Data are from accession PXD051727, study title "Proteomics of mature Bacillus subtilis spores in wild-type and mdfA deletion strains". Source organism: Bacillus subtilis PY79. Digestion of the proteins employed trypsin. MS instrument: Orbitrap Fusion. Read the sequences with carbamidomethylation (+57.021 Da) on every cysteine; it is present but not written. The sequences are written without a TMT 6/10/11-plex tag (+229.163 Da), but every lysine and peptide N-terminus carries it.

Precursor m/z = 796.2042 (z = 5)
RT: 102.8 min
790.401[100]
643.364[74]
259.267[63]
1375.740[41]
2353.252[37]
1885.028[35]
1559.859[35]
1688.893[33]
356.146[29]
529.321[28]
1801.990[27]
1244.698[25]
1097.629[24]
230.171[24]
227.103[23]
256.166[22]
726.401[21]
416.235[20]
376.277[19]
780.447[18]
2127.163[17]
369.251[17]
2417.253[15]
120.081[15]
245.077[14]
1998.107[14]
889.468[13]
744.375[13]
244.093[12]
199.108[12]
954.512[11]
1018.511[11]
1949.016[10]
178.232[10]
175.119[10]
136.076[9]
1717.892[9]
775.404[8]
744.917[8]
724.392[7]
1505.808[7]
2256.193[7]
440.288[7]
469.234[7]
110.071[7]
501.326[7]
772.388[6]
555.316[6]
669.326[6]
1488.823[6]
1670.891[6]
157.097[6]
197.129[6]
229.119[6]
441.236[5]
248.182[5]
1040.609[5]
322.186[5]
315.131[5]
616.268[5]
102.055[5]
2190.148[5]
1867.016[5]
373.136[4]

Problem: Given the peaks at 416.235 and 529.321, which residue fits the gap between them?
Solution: The spacing comes out at 113.086. That corresponds to leucine or isoleucine (L/I), residue mass 113.084.

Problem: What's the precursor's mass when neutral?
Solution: In daltons, 3975.985, from (m/z − 1.00728) × 5.

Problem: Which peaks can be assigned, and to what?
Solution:
imm(E)	102.06
imm(H)	110.07
imm(F)	120.08
y1	175.12
internal VP	197.13
internal PE-CO	199.11
internal PE	227.10
internal VE	229.12
cleaved tag	230.17
internal GAD	244.09
internal DE	245.08
internal AGAD	315.13
internal PEE	356.15
internal GADE	373.14
b2	416.24
internal PEEI	469.23
a3	501.33
b3	529.32
internal PEEIM[Oxidation]	616.27
b4	643.36
b5-CH4SO	726.40
y10^2	744.92
b5-H2O	772.39
b5	790.40
b6	889.47
b7-CH4SO	954.51
b7	1018.51
y6	1040.61
y7	1097.63
y8	1244.70
y9	1375.74
y10	1488.82
y11	1559.86
y12-H2O	1670.89
y12	1688.89
y13	1801.99
y14-CH4SO	1885.03
y14	1949.02
y15-CH4SO	1998.11
y16-CH4SO	2127.16
y17-CH4SO	2256.19
y18-CH4SO	2353.25
y18	2417.25

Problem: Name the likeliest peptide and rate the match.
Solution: DAINM[Oxidation]VEAGADEVPEEIM[Oxidation]LEAIMFGHEEIKR [0.99]

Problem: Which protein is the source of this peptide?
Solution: Polyribonucleotide nucleotidyltransferase (pnp, P50849), residues 184 to 214.